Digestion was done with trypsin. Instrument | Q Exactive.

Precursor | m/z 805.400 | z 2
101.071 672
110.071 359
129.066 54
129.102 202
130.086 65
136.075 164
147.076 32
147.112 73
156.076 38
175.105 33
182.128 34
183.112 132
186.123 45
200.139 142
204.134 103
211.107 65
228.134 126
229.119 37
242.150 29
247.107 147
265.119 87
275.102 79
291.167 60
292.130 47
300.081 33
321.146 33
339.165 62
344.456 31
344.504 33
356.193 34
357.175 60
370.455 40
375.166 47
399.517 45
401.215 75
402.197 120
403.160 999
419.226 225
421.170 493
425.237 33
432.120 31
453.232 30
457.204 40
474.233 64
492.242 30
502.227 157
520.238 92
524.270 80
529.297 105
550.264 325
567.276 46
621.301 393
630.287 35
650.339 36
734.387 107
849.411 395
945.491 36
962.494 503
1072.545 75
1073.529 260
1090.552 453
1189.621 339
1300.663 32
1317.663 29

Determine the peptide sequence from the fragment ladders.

Neutral precursor mass: 1608.785 Da, from m/z 805.400 at charge 2+.

y ladder, read from the C-terminal end, beginning with water plus a proton (19.018):
y1 147.112: +128.094 = K
y2 204.134: +57.022 = G
y3 291.167: +87.033 = S
y4 419.226: +128.059 = Q
y5 550.264: +131.038 = M
y6 621.301: +71.037 = A
y7 734.387: +113.086 = L/I
y8 849.411: +115.024 = D
y9 962.494: +113.083 = L/I
y10 1090.552: +128.058 = Q
y11 1189.621: +99.069 = V
From: last y ion; to: whole peptide (MH+); difference: 420.17 = unidentified residues

b series, N-terminal end first, starting from the mass of a proton (1.007):
b ion 421.170: +420.163 = unidentified residues
b ion 520.238: +99.068 = V

Reading, N- to C-terminus: <gap 420.163>VQLDLAMQSGK (unresolved stretches are given as masses). I and L are not distinguished.

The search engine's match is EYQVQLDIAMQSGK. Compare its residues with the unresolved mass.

- EYQ: calculated 420.164, observed 420.163
Its calculated mass is 1608.782 Da, and the precursor gives 1608.785.

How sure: very strong, 99%
Ion assignments:
| m/z | ion |
|---|---|
| 147.112 | y(1) |
| 204.134 | y(2) |
| 291.167 | y(3) |
| 419.226 | y(4) |
| 550.264 | y(5) |
| 621.301 | y(6) |
| 734.387 | y(7) |
| 849.411 | y(8) |
| 962.494 | y(9) |
| 1090.552 | y(10) |
| 1189.621 | y(11) |
| 421.170 | b(3) |
| 520.238 | b(4) |
| 129.102 | y(1)-H2O |
| 130.086 | y(1)-NH3 |
| 186.123 | y(2)-H2O |
| 401.215 | y(4)-H2O |
| 402.197 | y(4)-NH3 |
| 1072.545 | y(10)-H2O |
| 1073.529 | y(10)-NH3 |
| 1300.663 | y(12)-NH3 |
| 650.339 | y(12)-H2O(2+) |
| 275.102 | b(2)-H2O |
| 403.160 | b(3)-H2O |
| 502.227 | b(4)-H2O |
| 630.287 | b(5)-H2O |
| 265.119 | a(2) |
| 492.242 | a(4) |
| 200.139 | internal QV-CO |
| 228.134 | internal QV |
| 229.119 | internal LD |
| 242.150 | internal QL |
| 292.130 | internal YQ |
| 356.193 | internal QVQ |
| 357.175 | internal QLD |
| 101.071 | imm(Q) |
| 136.075 | imm(Y) |